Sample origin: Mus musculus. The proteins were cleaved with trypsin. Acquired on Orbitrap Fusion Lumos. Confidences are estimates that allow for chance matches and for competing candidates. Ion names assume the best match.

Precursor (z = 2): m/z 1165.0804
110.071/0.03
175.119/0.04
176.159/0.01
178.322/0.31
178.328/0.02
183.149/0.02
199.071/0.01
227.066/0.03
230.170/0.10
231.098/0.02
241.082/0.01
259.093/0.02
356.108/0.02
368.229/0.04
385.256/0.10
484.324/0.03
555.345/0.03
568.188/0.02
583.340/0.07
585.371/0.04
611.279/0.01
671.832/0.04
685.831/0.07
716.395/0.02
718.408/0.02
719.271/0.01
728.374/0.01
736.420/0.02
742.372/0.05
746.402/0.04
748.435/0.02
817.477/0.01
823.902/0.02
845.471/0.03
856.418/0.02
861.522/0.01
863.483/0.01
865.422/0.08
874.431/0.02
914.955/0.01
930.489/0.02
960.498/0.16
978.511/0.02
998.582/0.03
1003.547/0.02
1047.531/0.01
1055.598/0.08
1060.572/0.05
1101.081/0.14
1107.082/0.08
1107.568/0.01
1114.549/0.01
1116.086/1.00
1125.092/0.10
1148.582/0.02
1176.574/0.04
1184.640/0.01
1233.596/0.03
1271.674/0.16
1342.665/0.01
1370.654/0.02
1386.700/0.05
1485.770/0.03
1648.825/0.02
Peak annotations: 175.119 = y1 +R, 385.256 = y3 +PI, 484.324 = y4 +V, 585.371 = y5 +T, 748.435 = y6 +Y, 861.522 = y7 +L, 998.582 = y8 +H, 1055.598 = y9 +G, 1184.640 = y10 +E, 1271.674 = y11 +S, 1386.700 = y12 +D, 1485.770 = y13 +V, 1648.825 = y14 +Y, 1003.547 = y15++ +K[+229.1629], 1060.572 = y17++ +GG, 368.229 = y3-NH3, 583.340 = b4-H3PO4, 746.402 = b5-H3PO4, 845.471 = b6-H3PO4, 960.498 = b7-H3PO4, 1047.531 = b8-H3PO4, 1176.574 = b9-H3PO4, 1233.596 = b10-H3PO4, 1370.654 = b11-H3PO4, 685.831 = b11-H3PO4++, 742.372 = b12-H3PO4++, 823.902 = b13-H3PO4++, 874.431 = b14-H3PO4++, 1116.086 = parent-H3PO4++, 110.071 = Imm-H, 230.170 = cleaved tag
Leading candidate: [+42.0106]-S[+79.9663]GGK[+229.1629]YVDSEGHLYTVPIR
Assignment confidence: confident
Modified residues: acetylation on the N-terminus, phosphorylation on S1 and a TMT 6/10/11-plex tag on K4; Molecular formula: C98[13C]4H159N25[15N]O34P; Theoretical neutral mass: 2328.1354 Da; Mass error: +4.6 ppm; Share of listed intensity explained: 67%; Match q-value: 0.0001; From protein: Caveolin-1 (Cav1, P49817); Neutral mass: 2328.146 Da